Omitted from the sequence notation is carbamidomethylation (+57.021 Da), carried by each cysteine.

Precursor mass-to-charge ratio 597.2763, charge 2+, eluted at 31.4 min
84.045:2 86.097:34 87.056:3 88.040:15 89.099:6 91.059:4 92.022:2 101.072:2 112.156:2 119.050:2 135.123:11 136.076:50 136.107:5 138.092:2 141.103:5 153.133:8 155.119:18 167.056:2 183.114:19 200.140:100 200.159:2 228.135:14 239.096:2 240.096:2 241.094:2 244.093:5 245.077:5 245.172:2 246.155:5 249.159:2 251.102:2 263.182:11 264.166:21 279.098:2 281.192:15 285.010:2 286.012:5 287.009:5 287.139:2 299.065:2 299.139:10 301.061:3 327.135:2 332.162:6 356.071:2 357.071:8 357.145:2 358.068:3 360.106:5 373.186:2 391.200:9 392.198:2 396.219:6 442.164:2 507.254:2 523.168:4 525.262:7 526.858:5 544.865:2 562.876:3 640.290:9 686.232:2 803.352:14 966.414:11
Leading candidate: NLYYDEDQK[+6.0201], secure
Mods: a heavy SILAC label on K9; Molecular formula: C46[13C]6H74N12O20; Theoretical neutral mass: 1192.5344 Da; Precursor error: +3.1 ppm; Intensity explained: 74%; Backbone bonds with an ion: 7 of 8; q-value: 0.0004; Measured neutral mass: 1192.538 Da
Peaks accounted for:
84.045 2 imm E-H2O
86.097 34 imm L/I
87.056 3 a1
88.040 15 imm D
89.099 6 n/a
91.059 4 n/a
92.022 2 n/a
101.072 2 imm Q
112.156 2 n/a
119.050 2 n/a
135.123 11 y1-H2O
136.076 50 imm Y
136.107 5 y1-NH3
138.092 2 n/a
141.103 5 n/a
153.133 8 y1
155.119 18 n/a
167.056 2 n/a
183.114 19 n/a
200.140 100 a2
200.159 2 n/a
228.135 14 b2
239.096 2 n/a
240.096 2 n/a
241.094 2 n/a
244.093 5 internal-DQ
245.077 5 internal-DE
245.172 2 n/a
246.155 5 n/a
249.159 2 n/a
251.102 2 internal-YD-CO
263.182 11 y2-H2O
264.166 21 y2-NH3
279.098 2 internal-YD
281.192 15 y2
285.010 2 n/a
286.012 5 n/a
287.009 5 n/a
287.139 2 n/a
299.065 2 n/a
299.139 10 internal-YY-CO
301.061 3 n/a
327.135 2 internal-YY
332.162 6 n/a
356.071 2 n/a
357.071 8 n/a
357.145 2 n/a
358.068 3 n/a
360.106 5 internal-DED
373.186 2 b3-H2O
391.200 9 b3
392.198 2 n/a
396.219 6 y3
442.164 2 internal-YYD
507.254 2 y4-H2O
523.168 4 internal-YDED
525.262 7 y4
526.858 5 n/a
544.865 2 n/a
562.876 3 n/a
640.290 9 y5
686.232 2 n/a
803.352 14 y6
966.414 11 y7

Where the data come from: Derived from Mus musculus. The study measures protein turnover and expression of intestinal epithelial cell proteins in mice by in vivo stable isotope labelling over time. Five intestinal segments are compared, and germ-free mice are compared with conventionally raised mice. The protease here was trypsin. Fragmentation technique: HCD.